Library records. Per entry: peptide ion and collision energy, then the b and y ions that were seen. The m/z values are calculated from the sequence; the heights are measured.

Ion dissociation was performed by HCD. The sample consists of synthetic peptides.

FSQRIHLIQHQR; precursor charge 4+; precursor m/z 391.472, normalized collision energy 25
175.119  38 <y1>
220.622  32 <y3++>
235.108  26 <b2>
260.137  8 <b4++>
284.651  13 <y4++>
303.178  87 <y2>
311.179  18 <y7+++>
341.193  36 <y5++>
348.874  3 <y8+++>
375.217  3 <b9+++>
385.209  46 <b6++>
397.735  92 <y6++>
400.907  27 <y9+++>
420.904  3 <b10+++>
440.236  106 <y3>
441.751  46 <b7++>
443.593  216 <y10+++>
466.265  40 <y7++>
472.604  999 <y11+++>
498.293  26 <b8++>
519.267  11 <b4>
522.807  9 <y8++>
562.322  37 <b9++>
568.295  174 <y4>
630.852  8 <b10++>
632.352  8 <b5>
681.379  92 <y5>
769.410  14 <b6>
794.463  23 <y6>
882.494  4 <b7>
1123.637  4 <b9>

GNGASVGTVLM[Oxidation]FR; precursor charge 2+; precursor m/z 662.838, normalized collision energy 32
172.072  121 <b2>
175.119  102 <y1>
229.093  277 <b3>
300.130  87 <b4>
322.187  81 <y2>
469.223  112 <y3>
486.231  26 <b6>
582.307  190 <y4>
644.300  24 <b8>
681.375  134 <y5>
782.423  161 <y6>
839.444  999 <y7>
938.513  243 <y8>
1003.488  16 <b11>
1025.545  389 <y9>
1096.582  37 <y10>
1153.603  40 <y11>

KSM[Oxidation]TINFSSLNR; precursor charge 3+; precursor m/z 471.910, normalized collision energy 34
175.119  532 <y1>
182.088  7 <b3++>
201.627  11 <y3++>
216.134  28 <b2>
232.612  14 <b4++>
245.143  21 <y4++>
288.659  15 <y5++>
289.162  267 <y2>
346.176  26 <b6++>
363.170  64 <b3>
402.246  321 <y3>
419.710  30 <b7++>
464.217  201 <b4>
489.278  999 <y4>
576.310  707 <y5>
577.301  313 <b5>
691.344  273 <b6>
723.378  166 <y6>
837.421  82 <y7>
838.413  66 <b7>